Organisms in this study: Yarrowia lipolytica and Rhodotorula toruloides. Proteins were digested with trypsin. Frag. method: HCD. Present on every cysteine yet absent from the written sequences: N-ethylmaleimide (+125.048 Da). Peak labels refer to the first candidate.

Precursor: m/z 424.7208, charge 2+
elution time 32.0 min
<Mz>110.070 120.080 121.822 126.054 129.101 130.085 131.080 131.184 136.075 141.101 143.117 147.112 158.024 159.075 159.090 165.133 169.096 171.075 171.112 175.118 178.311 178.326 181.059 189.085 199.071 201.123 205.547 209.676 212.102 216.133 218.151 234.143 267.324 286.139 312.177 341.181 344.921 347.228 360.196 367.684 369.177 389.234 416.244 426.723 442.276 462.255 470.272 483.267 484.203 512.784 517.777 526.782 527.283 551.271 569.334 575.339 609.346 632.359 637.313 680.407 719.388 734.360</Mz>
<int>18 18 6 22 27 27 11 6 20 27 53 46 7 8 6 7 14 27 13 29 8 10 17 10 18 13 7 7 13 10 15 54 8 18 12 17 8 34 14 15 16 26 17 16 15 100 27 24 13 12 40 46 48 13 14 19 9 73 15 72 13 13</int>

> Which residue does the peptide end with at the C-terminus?
K (lysine).

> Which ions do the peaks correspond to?
147.112 y1 +K
234.143 y2 +S
347.228 y3 +L
462.255 y4 +D
575.339 y5 +L
632.359 y6 +G
719.388 y7 +S
360.196 y7²⁺
129.101 y1-H2O
130.085 y1-NH3
216.133 y2-H2O
199.071 b2-H2O
369.177 b4-H2O
484.203 b5-H2O
189.085 a2
286.139 int(GLD)

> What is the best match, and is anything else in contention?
{"ESGLDLSK": "confident"}